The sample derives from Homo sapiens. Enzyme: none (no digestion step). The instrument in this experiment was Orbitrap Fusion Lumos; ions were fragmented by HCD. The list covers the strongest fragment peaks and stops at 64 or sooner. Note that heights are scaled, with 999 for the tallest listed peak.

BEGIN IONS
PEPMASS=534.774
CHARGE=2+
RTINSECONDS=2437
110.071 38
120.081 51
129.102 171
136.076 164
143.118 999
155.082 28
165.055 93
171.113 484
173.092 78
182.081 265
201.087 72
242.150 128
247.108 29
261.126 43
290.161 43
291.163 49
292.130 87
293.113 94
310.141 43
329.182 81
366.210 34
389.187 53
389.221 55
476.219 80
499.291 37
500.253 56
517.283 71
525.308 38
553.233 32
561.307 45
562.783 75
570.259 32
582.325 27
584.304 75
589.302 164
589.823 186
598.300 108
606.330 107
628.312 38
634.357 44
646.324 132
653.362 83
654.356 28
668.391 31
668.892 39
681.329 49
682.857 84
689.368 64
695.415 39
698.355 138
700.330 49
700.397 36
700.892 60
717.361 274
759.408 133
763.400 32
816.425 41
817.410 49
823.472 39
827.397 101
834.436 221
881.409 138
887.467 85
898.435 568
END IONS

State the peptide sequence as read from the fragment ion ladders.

A precursor at m/z 534.774 with charge 2+ means a neutral mass of 1067.533 Da.

Stepping through the y ions from the C-terminus, beginning from water plus a proton (19.018):
y1 182.081: +163.063 = Y
y2 310.141: +128.060 = Q
y4 570.259: +260.118 = a gap that could be L/I + M(+15.99), or P + Y
y5 698.355: +128.096 = K
y6 827.397: +129.042 = E
y7 898.435: +71.038 = A
Gap between the last y ion and the whole peptide (MH+): 170.11 = a gap that could be A + V, or G + L/I

b ions, from the N-terminus, starting at a proton (1.007):
b2 171.113: +170.106 = a gap that could be A + V, or G + L/I
b3 242.150: +71.037 = A
b5 499.291: +257.141 = a gap that could be E + K, or R + T
b6 646.324: +147.033 = M(+15.99)
b7 759.408: +113.084 = L/I
b8 887.467: +128.059 = Q
Mass difference, last b ion to MH+ minus H2O: 163.06 = Y

Combined: [gap 170.106]AEKM[Oxidation]LQY. These steps give only the mass of each gap. L = Leu or Ile.

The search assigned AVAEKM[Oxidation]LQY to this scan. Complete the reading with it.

Gap 170.106 -> AV (170.106)
The whole peptide comes to 1067.532 Da, against 1067.533 measured.

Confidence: very high
Matched peaks:
- 182.081: y1
- 310.141: y2
- 570.259: y4
- 698.355: y5
- 827.397: y6
- 898.435: y7
- 171.113: b2
- 242.150: b3
- 499.291: b5
- 646.324: b6
- 759.408: b7
- 887.467: b8
- 292.130: y2-H2O
- 293.113: y2-NH3
- 553.233: y4-NH3
- 634.357: y5-CH4SO
- 681.329: y5-NH3
- 763.400: y6-CH4SO
- 834.436: y7-CH4SO
- 881.409: y7-NH3
- 582.325: b6-CH4SO
- 628.312: b6-H2O
- 695.415: b7-CH4SO
- 823.472: b8-CH4SO
- 143.118: a2
- 173.092: int. AE-CO
- 201.087: int. AE
- 261.126: int. M[Oxidation]L
- 329.182: int. AEK
- 389.187: int. M[Oxidation]LQ
- 389.221: int. KM[Oxidation]L
- 476.219: int. AEKM[Oxidation]
- 517.283: int. KM[Oxidation]LQ
- 136.076: imm Y